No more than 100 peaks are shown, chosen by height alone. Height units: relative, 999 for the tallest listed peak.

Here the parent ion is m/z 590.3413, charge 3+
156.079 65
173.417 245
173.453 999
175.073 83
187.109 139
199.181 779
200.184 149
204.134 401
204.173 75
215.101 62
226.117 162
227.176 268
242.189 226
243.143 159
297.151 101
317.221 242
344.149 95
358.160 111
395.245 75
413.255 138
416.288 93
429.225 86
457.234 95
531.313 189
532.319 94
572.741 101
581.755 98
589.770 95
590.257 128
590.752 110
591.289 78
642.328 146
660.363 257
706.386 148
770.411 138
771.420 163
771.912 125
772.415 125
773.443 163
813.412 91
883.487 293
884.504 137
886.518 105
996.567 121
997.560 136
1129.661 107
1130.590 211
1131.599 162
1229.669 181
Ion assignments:
187.11	y2-NH3
199.18	a2
200.18	a2 13C
204.13	y2
215.10	internal VD
227.18	b2
243.14	internal NK
317.22	y3
358.16	internal DEI
416.29	y4
531.31	y5
532.32	y5 13C
660.36	y6
771.91	y14 2+
772.42	y14 2+ 13C
773.44	y7
883.49	b8
886.52	y8
996.57	b9
997.56	y9-H2O
1130.59	y10
1131.60	y10 13C
1229.67	y11
Candidate: ILANKVDEIIEN(+0.98)VLKG
Match probability: 99%
Formula: C79H137N19O26
Matched intensity: 53%
Bond coverage: 10 of 15
Protein's organism: Fusobacterium nucleatum
Measured neutral mass: 1768.002 Da
Order not shown by the fragments: A3-K5, D7-E8, K15-G16

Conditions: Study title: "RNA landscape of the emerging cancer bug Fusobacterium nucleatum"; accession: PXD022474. The sample analysed here came from Fusobacterium nucleatum subsp. nucleatum ATCC 23726. Sample details: strain: ATCC 23726. Proteolytic enzyme: trypsin. Which instrument and fragmentation? Orbitrap Fusion and HCD.